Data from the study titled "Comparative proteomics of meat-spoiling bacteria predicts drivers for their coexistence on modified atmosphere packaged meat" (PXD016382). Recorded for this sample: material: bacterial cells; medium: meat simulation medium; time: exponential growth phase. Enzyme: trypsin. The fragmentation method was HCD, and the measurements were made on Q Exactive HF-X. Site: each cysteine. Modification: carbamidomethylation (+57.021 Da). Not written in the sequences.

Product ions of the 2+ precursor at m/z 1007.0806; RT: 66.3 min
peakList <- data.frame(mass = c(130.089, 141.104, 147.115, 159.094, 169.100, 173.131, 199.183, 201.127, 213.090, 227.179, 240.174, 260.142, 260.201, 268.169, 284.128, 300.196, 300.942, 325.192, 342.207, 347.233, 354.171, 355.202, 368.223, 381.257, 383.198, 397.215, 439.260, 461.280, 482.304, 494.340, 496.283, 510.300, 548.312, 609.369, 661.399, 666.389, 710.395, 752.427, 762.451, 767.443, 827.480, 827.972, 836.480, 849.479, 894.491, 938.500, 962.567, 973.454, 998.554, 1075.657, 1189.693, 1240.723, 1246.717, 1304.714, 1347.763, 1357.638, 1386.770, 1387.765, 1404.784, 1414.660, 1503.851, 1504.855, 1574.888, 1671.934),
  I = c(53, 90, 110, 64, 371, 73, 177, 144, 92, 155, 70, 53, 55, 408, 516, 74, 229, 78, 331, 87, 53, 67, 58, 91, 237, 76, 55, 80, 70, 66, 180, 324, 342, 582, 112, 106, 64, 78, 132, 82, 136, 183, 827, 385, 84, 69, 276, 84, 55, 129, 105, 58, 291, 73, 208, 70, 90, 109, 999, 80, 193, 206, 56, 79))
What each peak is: y1 +K = 147.12 | y2 +L = 260.20 | y3 +S = 347.23 | y4 +N = 461.28 | y5 +S = 548.31 | y6 +I = 661.40 | y7 +T = 762.45 | y8 +S = 849.48 | y9 +L = 962.57 | y10 +L = 1075.66 | y11 +N = 1189.69 | y12 +G = 1246.72 | y13 +T = 1347.76 | y14 +G = 1404.78 | y15 +V = 1503.85 | y15^2 = 752.43 | y16 +A = 1574.89 | y17 +P = 1671.93 | y17^2 = 836.48 | b2 +LL = 227.18 | b3 +D = 342.21 | b4 +P = 439.26 | b5 +A = 510.30 | b6 +V = 609.37 | b7 +G = 666.39 | b8 +T = 767.44 | b10 +GN = 938.50 | y1-NH3 = 130.09 | y14-H2O = 1386.77 | y14-NH3 = 1387.77 | y17-H2O^2 = 827.48 | y17-NH3^2 = 827.97 | a2 = 199.18 | a5 = 482.30 | p-NH3^2 = 998.55 | internal PA-CO = 141.10 | internal PA = 169.10 | internal LS-CO = 173.13 | internal LS = 201.13 | internal DP = 213.09 | internal PAV = 268.17 | internal DPA = 284.13 | internal PAVG = 325.19 | internal DPAV = 383.20 | internal LDPA = 397.22 | y15 isotope = 1504.86
Rank 1: LLDPAVGTGNLLSTISNSLK, 99%
PTMs: none
Calculated mass: 2012.1154 Da
Intensity explained: 86%
Backbone bonds with an ion: 18 of 19
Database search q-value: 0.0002